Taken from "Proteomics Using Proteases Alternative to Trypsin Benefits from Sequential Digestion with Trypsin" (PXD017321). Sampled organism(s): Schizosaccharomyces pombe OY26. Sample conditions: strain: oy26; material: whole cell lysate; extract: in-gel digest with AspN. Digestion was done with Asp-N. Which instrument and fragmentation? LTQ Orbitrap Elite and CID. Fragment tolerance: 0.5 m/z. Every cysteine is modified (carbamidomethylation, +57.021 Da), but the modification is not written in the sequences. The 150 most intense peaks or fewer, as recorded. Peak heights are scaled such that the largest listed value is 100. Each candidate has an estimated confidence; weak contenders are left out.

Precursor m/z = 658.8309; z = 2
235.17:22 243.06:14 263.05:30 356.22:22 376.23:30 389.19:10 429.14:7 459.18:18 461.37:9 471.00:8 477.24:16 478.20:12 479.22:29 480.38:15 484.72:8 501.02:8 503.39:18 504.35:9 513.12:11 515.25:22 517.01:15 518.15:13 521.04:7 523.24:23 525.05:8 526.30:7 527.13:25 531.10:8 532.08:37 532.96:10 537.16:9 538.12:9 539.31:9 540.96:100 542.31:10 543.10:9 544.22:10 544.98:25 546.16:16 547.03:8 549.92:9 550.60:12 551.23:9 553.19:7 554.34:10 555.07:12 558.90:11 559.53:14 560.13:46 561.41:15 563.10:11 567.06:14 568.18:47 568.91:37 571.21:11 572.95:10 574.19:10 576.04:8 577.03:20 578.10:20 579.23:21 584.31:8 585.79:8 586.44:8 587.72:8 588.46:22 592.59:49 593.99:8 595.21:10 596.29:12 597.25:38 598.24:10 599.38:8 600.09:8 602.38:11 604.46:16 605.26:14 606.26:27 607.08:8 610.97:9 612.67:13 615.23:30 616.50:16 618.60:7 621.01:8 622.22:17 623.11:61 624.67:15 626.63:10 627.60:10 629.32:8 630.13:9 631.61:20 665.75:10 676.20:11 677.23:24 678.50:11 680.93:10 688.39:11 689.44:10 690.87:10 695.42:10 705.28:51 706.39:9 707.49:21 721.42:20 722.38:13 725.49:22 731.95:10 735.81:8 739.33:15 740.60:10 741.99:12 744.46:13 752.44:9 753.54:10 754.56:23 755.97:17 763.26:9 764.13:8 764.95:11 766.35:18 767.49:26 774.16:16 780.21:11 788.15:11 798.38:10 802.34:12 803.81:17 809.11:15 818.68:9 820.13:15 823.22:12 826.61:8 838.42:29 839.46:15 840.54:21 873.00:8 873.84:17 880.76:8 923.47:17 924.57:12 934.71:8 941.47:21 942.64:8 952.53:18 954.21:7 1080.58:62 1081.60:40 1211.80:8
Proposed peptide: DFITTFINKMS
Estimated confidence: 0.99
Competing matches: none
PTMs: none | Molecular formula: C60H93N13O18S | Calculated monoisotopic mass: 1315.6482 Da | Error: -0.7 ppm | Matched intensity: 20% | Cleavages seen: 8 of 10 | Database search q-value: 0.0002 | Protein: Pentatricopeptide repeat-containing protein 8, mitochondrial (ppr8, O94615) | Precursor neutral mass: 1315.647 Da
Annotated peaks:
479.22  y4
739.33  y6
941.47  y8
263.05  b2
376.23  b3
477.24  b4
838.42  b7
952.53  b8
1080.58  b9
540.96  b9 2+
1211.80  b10
721.42  y6-H2O
459.18  b4-H2O
235.17  a2
839.46  b7 isotope
942.64  y8 isotope
1081.60  b9 isotope